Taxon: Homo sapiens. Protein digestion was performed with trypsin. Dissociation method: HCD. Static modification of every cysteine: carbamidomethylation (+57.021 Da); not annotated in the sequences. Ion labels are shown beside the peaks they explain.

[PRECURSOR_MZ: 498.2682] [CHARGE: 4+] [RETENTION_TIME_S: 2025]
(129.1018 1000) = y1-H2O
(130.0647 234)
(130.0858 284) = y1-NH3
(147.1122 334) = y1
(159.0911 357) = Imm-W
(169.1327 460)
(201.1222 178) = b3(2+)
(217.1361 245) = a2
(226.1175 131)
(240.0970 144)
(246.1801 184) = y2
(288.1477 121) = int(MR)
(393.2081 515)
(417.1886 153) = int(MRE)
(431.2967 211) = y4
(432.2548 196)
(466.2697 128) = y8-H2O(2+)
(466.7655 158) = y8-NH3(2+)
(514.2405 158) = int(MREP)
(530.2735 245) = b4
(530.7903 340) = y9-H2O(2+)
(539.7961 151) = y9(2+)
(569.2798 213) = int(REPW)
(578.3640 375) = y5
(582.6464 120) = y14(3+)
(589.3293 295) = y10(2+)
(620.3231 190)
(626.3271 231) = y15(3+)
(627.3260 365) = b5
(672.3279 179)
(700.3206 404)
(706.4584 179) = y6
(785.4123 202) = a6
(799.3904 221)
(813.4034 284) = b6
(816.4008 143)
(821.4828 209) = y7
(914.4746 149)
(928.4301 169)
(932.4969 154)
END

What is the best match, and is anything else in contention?
IMREPWVEQDKFGKVK
ID confidence: 99%